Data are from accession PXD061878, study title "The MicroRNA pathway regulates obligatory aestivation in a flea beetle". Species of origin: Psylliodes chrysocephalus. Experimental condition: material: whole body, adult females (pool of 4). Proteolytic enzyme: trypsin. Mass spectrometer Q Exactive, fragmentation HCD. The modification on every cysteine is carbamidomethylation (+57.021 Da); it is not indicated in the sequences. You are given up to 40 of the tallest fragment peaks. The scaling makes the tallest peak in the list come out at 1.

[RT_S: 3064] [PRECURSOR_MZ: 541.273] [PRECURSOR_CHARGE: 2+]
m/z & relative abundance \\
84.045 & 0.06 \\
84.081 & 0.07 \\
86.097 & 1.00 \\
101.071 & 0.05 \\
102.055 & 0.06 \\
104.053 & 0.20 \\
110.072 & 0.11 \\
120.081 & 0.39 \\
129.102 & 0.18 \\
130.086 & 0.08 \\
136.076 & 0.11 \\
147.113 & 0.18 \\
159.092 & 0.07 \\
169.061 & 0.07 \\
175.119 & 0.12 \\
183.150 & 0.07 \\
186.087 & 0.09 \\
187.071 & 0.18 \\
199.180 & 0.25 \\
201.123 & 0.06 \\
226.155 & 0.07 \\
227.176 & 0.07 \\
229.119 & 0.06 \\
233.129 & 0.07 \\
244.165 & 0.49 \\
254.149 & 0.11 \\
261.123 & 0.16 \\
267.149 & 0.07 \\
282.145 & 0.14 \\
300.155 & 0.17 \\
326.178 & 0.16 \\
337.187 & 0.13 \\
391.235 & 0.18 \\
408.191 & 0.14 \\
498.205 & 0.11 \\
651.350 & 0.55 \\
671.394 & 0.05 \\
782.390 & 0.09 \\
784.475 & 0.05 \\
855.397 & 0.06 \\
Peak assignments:
  84.05 immonium E-H2O
  84.08 immonium K-NH3
  86.10 immonium L/I
  102.06 a1
  104.05 immonium M
  120.08 immonium F
  129.10 y1-H2O
  130.09 y1-NH3
  136.08 immonium Y
  147.11 y1
  169.06 b2-H2O
  187.07 b2
  226.16 y2-H2O
  233.13 int PY-CO
  244.17 y2
  261.12 int PY
  282.15 b3-H2O
  300.16 b3
  326.18 y5^2
  391.24 y3
  408.19 int PYF
  651.35 y5
  782.39 y6
ID: EGLMPYFPK
Match confidence: 99%
Mods: none
Molecular formula: C52H76N10O13S
Share of listed intensity explained: 76%
Bonds covered: 6 of 8
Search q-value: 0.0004